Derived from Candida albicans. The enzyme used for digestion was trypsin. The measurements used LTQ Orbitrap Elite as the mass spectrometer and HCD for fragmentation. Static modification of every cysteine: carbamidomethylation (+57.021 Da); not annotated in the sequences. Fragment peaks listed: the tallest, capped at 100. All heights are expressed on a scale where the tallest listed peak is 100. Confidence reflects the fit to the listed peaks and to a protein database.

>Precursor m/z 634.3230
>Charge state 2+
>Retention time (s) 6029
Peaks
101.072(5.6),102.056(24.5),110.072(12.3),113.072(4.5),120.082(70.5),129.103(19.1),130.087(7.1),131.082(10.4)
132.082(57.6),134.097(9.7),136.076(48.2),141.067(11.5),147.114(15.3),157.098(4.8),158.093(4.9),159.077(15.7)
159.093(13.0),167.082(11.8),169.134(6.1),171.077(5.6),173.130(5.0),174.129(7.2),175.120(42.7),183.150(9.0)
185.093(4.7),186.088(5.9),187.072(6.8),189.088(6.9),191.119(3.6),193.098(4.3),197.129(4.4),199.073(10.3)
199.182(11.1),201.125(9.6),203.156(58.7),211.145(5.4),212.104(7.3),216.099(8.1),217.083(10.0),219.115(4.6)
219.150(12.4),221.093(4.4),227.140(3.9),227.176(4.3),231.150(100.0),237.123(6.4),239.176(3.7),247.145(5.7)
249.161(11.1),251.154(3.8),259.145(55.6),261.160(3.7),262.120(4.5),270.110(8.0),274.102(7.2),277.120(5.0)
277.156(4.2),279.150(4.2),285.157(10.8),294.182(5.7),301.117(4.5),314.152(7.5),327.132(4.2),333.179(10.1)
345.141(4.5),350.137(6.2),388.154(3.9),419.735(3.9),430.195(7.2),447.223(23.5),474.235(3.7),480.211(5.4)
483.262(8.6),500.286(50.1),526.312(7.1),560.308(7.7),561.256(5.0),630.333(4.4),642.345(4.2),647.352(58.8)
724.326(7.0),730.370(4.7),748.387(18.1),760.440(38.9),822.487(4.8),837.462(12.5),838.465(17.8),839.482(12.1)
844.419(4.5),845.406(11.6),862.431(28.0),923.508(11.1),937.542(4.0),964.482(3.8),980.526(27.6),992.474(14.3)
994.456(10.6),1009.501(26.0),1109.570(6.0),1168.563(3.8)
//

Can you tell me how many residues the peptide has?
Residue count: 11.

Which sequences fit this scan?
1) ASEGYLFPLDR	0.99

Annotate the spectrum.
y1 (175.120); y4 (500.286); y5 (647.352); y6 (760.440); y7 (923.508); y8 (980.526); y9 (1109.570); b2 (159.077); b4 (345.141); y1-17 (158.093); y4-17 (483.262); y5-17 (630.333); b2-18 (141.067); b3-18 (270.110); b4-18 (327.132); a2 (131.082); int. SEG (274.102); int. EGY (350.137); E immonium (102.056); F immonium (120.082); Y immonium (136.076)

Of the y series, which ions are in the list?
y1, y4, y5, y6, y7, y8 and y9.